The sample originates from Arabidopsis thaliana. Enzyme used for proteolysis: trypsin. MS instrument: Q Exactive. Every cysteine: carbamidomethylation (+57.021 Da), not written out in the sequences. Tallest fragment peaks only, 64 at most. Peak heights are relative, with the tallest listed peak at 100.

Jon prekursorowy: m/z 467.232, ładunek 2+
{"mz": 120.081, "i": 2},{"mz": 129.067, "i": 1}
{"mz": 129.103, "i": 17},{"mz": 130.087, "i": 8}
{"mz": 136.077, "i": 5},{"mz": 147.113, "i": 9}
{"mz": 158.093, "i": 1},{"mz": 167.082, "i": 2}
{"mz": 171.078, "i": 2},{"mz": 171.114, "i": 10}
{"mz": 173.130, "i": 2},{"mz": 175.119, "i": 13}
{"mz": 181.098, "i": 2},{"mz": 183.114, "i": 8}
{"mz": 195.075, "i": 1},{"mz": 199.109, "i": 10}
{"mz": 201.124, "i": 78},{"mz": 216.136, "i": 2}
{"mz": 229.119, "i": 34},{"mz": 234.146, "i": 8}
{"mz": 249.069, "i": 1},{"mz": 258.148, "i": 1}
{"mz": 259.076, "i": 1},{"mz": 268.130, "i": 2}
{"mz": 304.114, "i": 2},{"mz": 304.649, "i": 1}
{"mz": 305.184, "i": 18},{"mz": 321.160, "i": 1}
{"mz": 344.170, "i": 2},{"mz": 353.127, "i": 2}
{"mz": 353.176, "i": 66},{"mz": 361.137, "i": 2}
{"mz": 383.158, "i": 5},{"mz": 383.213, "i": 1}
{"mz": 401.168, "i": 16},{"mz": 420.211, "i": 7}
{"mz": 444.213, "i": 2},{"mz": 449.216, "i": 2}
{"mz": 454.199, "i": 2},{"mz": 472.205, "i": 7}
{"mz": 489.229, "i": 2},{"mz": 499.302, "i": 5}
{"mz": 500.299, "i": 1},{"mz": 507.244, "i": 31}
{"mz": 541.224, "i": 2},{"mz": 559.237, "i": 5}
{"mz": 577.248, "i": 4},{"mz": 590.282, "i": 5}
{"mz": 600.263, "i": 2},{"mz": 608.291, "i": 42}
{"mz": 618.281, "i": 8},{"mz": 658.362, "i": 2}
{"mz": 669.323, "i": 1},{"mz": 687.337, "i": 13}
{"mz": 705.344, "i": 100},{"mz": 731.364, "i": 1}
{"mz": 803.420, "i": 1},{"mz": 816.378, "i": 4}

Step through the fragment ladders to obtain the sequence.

For precursor m/z 467.232 and charge 2+: neutral mass 932.449 Da.

y series, reading in from the C-terminus, initial value water plus a proton (19.018):
y1 147.113: +128.095 = K
y2 234.146: +87.033 = S
y3 305.184: +71.038 = A
y4 420.211: +115.027 = D
y5 507.244: +87.033 = S
y6 608.291: +101.047 = T
y7 705.344: +97.053 = P
Intact peptide (MH+) less the final y ion: 228.11 = perhaps D + L/I, or E + V, or M + P (order unknown)

These steps get as far as [228.11]PTSDASK, leaving the gaps open.

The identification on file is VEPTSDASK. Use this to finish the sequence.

Gap 228.11 -> VE (228.111)
Peptide mass: 932.445 Da (calculated).

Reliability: confident
Labelled peaks: y1 147.11 | y2 234.15 | y3 305.18 | y4 420.21 | y5 507.24 | y6 608.29 | y6++ 304.65 | y7 705.34 | y7++ 353.18 | b2 229.12 | y1-H2O 129.10 | y1-NH3 130.09 | y2-H2O 216.14 | y5-H2O 489.23 | y6-H2O 590.28 | y7-H2O 687.34 | y7-H2O++ 344.17 | y8-H2O 816.38 | a2 201.12 | int(PT-CO) 171.11 | int(PT-H2O) 181.10 | int(PT) 199.11 | int(TSD) 304.11 | int(SDAS) 361.14 | int(PTSD) 401.17 | int(PTSDA) 472.21 | int(PTSDAS) 559.24